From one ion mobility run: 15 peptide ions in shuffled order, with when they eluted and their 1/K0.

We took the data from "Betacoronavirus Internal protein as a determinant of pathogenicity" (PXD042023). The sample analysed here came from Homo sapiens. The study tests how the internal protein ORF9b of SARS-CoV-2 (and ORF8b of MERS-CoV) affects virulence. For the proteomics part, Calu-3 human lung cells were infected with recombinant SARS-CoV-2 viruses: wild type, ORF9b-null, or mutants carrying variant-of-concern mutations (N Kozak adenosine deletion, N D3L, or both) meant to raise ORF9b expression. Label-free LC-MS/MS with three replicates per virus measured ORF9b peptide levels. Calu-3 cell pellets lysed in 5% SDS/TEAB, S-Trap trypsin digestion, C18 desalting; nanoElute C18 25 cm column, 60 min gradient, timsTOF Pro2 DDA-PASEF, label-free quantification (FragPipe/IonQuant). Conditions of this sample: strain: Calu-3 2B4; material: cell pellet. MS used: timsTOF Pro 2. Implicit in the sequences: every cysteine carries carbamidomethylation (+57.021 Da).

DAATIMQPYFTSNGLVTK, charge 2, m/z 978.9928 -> 1/K0 1.172, RT 45.3 min
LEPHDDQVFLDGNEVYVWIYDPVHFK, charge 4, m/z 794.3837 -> 1/K0 0.992, RT 51.3 min
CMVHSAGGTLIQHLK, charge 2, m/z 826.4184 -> 1/K0 1.126, RT 23.6 min
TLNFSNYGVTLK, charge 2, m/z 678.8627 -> 1/K0 1.004, RT 39.6 min
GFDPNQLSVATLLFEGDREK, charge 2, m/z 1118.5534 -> 1/K0 1.255, RT 49.5 min
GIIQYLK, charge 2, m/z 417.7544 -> 1/K0 0.779, RT 32.5 min
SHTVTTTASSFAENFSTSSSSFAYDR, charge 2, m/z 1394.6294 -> 1/K0 1.375, RT 38.8 min
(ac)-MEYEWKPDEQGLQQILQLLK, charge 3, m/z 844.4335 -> 1/K0 1.061, RT 58.1 min
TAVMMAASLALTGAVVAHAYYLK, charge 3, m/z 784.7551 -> 1/K0 1.091, RT 53.1 min
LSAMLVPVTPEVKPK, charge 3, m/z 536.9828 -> 1/K0 0.896, RT 36.7 min
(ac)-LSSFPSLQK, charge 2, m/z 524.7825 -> 1/K0 0.854, RT 42.3 min
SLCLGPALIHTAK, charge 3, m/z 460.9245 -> 1/K0 0.820, RT 33.9 min
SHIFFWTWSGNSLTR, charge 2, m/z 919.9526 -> 1/K0 1.149, RT 45.5 min
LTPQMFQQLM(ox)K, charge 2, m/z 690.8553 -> 1/K0 0.994, RT 36.3 min
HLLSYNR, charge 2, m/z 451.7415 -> 1/K0 0.803, RT 13.3 min